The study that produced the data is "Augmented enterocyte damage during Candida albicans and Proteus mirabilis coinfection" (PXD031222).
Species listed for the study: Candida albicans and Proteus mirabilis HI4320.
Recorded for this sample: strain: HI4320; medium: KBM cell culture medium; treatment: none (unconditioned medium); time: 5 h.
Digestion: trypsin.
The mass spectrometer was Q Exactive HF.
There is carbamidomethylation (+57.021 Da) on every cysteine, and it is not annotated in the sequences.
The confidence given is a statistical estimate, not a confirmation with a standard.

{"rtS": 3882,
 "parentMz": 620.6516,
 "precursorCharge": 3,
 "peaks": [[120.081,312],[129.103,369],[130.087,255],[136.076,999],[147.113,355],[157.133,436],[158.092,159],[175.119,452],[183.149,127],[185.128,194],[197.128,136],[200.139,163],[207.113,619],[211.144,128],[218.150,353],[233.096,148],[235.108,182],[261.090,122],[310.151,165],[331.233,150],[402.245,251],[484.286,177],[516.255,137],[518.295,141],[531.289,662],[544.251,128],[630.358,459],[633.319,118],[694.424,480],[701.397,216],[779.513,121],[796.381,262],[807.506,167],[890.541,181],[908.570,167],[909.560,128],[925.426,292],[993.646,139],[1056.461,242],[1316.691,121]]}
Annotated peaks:
y1	175.119
y3	402.245
y4	531.289
y5	630.358
y6	701.397
y12	1316.691
b2	235.108
b5	544.251
y1-NH3	158.092
a2	207.113
a5	516.255
internal-PI-CO	183.149
internal-PI	211.144
internal-ATH	310.151
imm(F)	120.081
imm(Y)	136.076
ID: AYATHPIFSGNAVENIR
How sure: 90%
Next best: none
Mods: none; Molecular formula: C83H126N24O25; Error: +0.2 ppm; Explained intensity: 49%; Backbone bonds with an ion: 7 of 16; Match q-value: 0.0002; Specificity: one end was not made by the enzyme; Order taken from the database: A1-Y2, A3-H5, P6-N11, N15-I16